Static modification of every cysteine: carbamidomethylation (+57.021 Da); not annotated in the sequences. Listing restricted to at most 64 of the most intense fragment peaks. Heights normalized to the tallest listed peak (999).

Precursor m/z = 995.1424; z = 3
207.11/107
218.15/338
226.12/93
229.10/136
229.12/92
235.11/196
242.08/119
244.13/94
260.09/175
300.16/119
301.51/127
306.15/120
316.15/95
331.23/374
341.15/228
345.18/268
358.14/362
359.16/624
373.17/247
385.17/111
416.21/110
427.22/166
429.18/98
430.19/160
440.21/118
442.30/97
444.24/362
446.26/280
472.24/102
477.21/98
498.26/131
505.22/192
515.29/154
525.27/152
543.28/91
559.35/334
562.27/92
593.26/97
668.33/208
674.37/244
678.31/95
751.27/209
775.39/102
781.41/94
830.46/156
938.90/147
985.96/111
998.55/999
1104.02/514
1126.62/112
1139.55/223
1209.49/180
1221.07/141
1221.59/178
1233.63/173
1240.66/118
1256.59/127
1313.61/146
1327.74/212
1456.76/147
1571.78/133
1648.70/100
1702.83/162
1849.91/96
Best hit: VGSDIAYAPMEFMDESNKPAGVDIDIAK [99%]
Chemical formula: C130H203N31O45S2 | Calculated mass: 2982.3991 Da | Bond coverage: 17 of 27 | Residues the ladder does not order: V1-S3, P9-E11, E15-K18, P19-A20, G21-V22, A27-K28
Annotation:
* 207.11 = internal AY-CO
* 218.15 = y2
* 226.12 = b3-H2O
* 229.10 = internal PM
* 229.12 = internal DI
* 235.11 = internal AY
* 242.08 = internal GSD-H2O
* 244.13 = b3
* 260.09 = internal GSD
* 300.16 = internal DIA
* 306.15 = internal AYA
* 316.15 = internal SDI
* 331.23 = y3
* 341.15 = b4-H2O
* 358.14 = internal PME
* 359.16 = b4
* 373.17 = internal GSDI
* 429.18 = internal APME
* 440.21 = internal PAGVD
* 444.24 = a5
* 446.26 = y4
* 472.24 = b5
* 505.22 = internal PMEF
* 525.27 = b6-H2O
* 543.28 = b6
* 559.35 = y5
* 674.37 = y6
* 830.46 = y8
* 998.55 = y10
* 1104.02 = y20^2+
* 1139.55 = y21^2+
* 1221.07 = y22^2+
* 1256.59 = y23^2+
* 1456.76 = y14
* 1571.78 = y15
* 1702.83 = y16
* 1849.91 = y17

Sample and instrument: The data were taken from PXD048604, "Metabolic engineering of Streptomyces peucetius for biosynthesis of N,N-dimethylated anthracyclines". The specimen is from Streptomyces peucetius subsp. caesius. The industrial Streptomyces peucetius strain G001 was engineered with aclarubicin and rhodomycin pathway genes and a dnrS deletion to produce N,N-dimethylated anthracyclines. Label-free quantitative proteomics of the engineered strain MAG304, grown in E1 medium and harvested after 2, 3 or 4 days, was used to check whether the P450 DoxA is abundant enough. Digest: trypsin. The mass spectrometer used was Q Exactive HF, with HCD as the fragmentation method.